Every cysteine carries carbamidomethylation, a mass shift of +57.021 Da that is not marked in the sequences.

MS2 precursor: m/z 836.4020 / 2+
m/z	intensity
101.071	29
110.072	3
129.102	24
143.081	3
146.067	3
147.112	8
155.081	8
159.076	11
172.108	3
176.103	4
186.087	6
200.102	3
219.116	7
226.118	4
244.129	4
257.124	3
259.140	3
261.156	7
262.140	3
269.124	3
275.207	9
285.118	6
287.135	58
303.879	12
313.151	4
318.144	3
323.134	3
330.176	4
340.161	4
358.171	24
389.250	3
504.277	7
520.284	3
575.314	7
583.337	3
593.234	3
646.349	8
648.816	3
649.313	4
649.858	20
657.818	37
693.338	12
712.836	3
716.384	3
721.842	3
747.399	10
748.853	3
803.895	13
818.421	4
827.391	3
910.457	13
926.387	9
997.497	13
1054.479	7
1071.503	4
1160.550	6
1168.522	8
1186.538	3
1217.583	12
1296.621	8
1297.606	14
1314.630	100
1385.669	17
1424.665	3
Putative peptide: TGQAPGYSYTAAN(deam)KNK
Est. probability: 0.95
Not ruled out: TGQAPGYSYTAANKN(deam)K - 0.05
Modifications: deamidation on N13 | Mass error: -0.3 ppm | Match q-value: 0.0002
Annotated peaks, assuming the first: 147.112 is y1; 261.156 is y2; 389.250 is y3; 504.277 is y4; 575.314 is y5; 646.349 is y6; 747.399 is y7; 910.457 is y8; 997.497 is y9; 1160.550 is y10; 1217.583 is y11; 1314.630 is y12; 657.818 is y12++; 1385.669 is y13; 693.338 is y13++; 159.076 is b2; 287.135 is b3; 358.171 is b4; 1168.522 is b12; 129.102 is y1-H2O; 244.129 is y2-NH3; 1296.621 is y12-H2O; 1297.606 is y12-NH3; 648.816 is y12-H2O++; 748.853 is y14-NH3++; 269.124 is b3-H2O; 340.161 is b4-H2O; 259.140 is a3; 330.176 is a4; 827.391 is prec-H2O++; 143.081 is internal AA; 155.081 is internal PG; 172.108 is internal QA-CO; 186.087 is internal GQ; 200.102 is internal QA; 226.118 is internal APG; 257.124 is internal GQA; 318.144 is internal PGY; 101.071 is immonium Q; 649.313 is y12-H2O++ M+1

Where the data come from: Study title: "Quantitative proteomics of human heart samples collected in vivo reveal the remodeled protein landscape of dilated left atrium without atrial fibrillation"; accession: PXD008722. The biological material was derived from Homo sapiens. The sample: material: right atrium biopsy; clinical group: mitral valve regurgitation; fraction: 10. Digestion of the proteins employed trypsin. MS2 spectra: HCD, acquired on Q Exactive.